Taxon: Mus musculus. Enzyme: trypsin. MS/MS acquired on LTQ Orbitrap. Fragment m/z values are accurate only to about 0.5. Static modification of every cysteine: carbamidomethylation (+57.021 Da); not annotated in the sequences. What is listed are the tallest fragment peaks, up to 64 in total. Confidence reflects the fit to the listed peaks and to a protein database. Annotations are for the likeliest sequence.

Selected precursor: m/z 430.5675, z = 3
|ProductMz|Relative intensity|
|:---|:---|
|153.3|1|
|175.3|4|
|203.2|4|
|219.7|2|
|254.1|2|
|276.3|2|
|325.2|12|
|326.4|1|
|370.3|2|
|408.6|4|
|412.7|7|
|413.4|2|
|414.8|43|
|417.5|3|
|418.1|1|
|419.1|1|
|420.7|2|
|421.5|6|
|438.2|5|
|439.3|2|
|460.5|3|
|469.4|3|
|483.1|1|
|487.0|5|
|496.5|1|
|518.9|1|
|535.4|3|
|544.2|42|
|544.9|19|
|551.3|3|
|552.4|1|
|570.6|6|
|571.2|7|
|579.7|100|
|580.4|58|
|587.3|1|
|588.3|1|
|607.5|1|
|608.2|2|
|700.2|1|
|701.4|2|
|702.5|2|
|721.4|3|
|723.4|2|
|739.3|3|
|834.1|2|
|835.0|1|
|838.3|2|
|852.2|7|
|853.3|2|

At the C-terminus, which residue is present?
It is lysine (K).

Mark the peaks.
{"y3": 325.2, "y4": 438.2, "y5": 551.3, "y9++": 487.0, "y10++": 544.2, "y11++": 579.7, "b2": 203.2, "b7": 739.3, "b7++": 370.3, "b8": 852.2, "y4 M+1": 439.3, "y5 M+1": 552.4, "b8 M+1": 853.3}

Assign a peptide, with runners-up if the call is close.
MADK(+6)DGDLIATK(+6)
ID confidence: almost certain, 99%
Other possibilities: -

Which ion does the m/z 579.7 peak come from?
The identity of the m/z 579.7 peak is y11++: the last 11 residues (ADKDGDLIATK), charge 2+.

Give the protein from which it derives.
Calumenin (Calu, O35887), residues 162 to 173.